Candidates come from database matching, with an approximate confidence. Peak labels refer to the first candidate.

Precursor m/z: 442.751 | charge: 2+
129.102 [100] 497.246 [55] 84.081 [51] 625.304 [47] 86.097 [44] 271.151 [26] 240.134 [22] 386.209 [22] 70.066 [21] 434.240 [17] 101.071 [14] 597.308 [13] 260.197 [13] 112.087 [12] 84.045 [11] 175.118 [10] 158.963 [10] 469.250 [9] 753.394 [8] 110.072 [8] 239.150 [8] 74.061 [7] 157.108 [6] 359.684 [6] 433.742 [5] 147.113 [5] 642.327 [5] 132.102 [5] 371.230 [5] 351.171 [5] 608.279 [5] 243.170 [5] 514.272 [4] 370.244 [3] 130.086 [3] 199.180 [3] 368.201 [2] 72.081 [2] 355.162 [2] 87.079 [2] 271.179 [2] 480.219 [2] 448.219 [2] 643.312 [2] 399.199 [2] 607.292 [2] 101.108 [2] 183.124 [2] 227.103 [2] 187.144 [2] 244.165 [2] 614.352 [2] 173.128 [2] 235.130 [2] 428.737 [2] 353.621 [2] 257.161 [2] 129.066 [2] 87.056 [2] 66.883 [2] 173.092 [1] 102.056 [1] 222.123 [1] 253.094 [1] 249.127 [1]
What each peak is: 132.102 (y1 +I); 260.197 (y2 +K); 614.352 (y5 +PEQ); 271.151 (b2 +RN); 368.201 (b3 +P); 497.246 (b4 +E); 249.127 (b4^2); 625.304 (b5 +Q); 753.394 (b6 +K); 243.170 (y2-NH3); 370.244 (y3-H2O); 371.230 (y3-NH3); 480.219 (b4-NH3); 607.292 (b5-H2O); 608.279 (b5-NH3); 469.250 (a4); 597.308 (a5); 433.742 (precursor-H2O^2); 434.240 (precursor-NH3^2); 227.103 (internal PE); 257.161 (internal QK); 355.162 (internal PEQ); 70.066 (P immonium); 84.045 (E-H2O immonium); 84.081 (K-NH3 immonium); 86.097 (L/I immonium); 87.056 (N immonium); 101.071 (Q immonium); 101.108 (K immonium); 102.056 (E immonium); 112.087 (R-NH3 immonium)
Potential peptides:
#1 RNPEQKI (confidence 99%)
PTMs: none; Elemental formula: C37H65N13O12; Calculated monoisotopic mass: 883.4876 Da; Organism: Saccharomyces cerevisiae; Stretches of unproven order: R1-N2

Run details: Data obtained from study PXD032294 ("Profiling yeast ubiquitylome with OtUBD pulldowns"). Sample source (organism): Saccharomyces cerevisiae. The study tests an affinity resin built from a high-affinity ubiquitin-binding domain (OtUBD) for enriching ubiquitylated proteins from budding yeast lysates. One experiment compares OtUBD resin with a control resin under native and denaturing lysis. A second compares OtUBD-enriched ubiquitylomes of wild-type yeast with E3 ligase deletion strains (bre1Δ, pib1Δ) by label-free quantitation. Recorded for this sample: material: whole cell lysate, affinity pulldown eluate; medium: YPD; time: mid-exponential phase. Proteins were cut into peptides with trypsin. Mass spectrometer: Q Exactive.